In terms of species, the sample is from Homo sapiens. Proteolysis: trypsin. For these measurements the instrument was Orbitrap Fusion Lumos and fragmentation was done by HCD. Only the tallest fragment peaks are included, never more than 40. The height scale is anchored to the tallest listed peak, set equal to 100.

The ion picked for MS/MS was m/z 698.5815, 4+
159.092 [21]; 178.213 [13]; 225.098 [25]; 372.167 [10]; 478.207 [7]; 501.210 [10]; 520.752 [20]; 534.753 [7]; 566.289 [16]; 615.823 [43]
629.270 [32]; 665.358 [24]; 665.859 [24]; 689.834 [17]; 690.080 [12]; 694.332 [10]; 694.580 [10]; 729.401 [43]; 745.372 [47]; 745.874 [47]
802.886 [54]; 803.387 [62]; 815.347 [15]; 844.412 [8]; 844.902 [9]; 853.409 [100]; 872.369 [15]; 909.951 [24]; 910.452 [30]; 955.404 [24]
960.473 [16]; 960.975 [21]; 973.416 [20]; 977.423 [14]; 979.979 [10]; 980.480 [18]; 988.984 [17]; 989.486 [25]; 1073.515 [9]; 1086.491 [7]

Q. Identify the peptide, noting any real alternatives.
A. SHFEQWGTLTDC[Carbamidomethyl]VVMRDPNTK[GG]R, 99%

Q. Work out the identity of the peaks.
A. immonium W 159.092, b2 225.098, b3 372.167, b8-H2O²⁺ 478.207, b4 501.210, b9-H2O²⁺ 534.753, y8²⁺ 566.289, y9²⁺ 615.823, b5 629.270, y10²⁺ 665.358, y10²⁺ 13C 665.859, precursor-NH3⁴⁺ 694.332, precursor-NH3⁴⁺ 13C 694.580, y5 729.401, y11²⁺ 745.372, y11²⁺ 13C 745.874, y12²⁺ 802.886, y12²⁺ 13C 803.387, b6 815.347, y13-NH3²⁺ 844.902, y13²⁺ 853.409, b7 872.369, y14²⁺ 909.951, y14²⁺ 13C 910.452, b8-H2O 955.404, y15²⁺ 960.473, y15²⁺ 13C 960.975, b8 973.416, y16-H2O²⁺ 979.979, y16-NH3²⁺ 980.480, y16²⁺ 988.984, y16²⁺ 13C 989.486, y17-NH3²⁺ 1073.515, b9 1086.491

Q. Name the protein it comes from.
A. Heterogeneous nuclear ribonucleoprotein A1 (HNRNPA1, P09651), residues 32 to 53 (shared; other genes: 2).

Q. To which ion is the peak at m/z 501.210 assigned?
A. The signal at m/z 501.210 corresponds to b4, namely the first 4 residues (SHFE), charge 1+.

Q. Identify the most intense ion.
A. The m/z 853.409 peak is y13²⁺, meaning the last 13 residues (TDCVVMRDPNTKR), charge 2+.

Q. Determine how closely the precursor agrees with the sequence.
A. Calculation gives m/z 698.5814, hence an error of +0.1 ppm.